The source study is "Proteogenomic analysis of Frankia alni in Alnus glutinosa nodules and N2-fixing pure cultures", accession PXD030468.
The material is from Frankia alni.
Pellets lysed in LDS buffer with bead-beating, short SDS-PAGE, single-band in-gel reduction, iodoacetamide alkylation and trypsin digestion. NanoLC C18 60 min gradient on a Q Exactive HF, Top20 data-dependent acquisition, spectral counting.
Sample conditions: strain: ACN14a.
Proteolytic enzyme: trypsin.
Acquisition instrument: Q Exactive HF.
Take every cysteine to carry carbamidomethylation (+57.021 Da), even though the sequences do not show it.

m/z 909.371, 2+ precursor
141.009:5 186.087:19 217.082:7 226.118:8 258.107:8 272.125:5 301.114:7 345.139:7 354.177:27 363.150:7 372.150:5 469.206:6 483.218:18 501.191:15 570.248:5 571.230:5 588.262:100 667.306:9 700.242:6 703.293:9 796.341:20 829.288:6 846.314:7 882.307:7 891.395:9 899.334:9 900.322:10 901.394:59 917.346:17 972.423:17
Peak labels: 186.09: b2; 217.08: y2-H2O; 226.12: internal PGA; 258.11: internal QE; 301.11: b3; 345.14: y3-H2O; 354.18: internal PGAQ; 363.15: y3; 372.15: b4; 483.22: internal PGAQE; 501.19: b5; 570.25: y6-H2O; 571.23: y6-NH3; 588.26: y6; 700.24: b7-NH3; 703.29: y7; 829.29: b8-NH3; 846.31: b8; 899.33: b9-H2O; 900.32: b9-NH3; 901.39: y9; 917.35: b9; 972.42: y10
Proposed peptide: NADAEDTEAPTDPGAQES (0.99)
Elemental formula: C71H108N20O36
Calculated mass: 1816.7235 Da
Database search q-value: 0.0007
Species: Frankia alni
Precursor neutral mass: 1816.727 Da
Residues whose order the peaks leave open: N1-A2, D6-E8, P10-T11, P13-A15, Q16-S18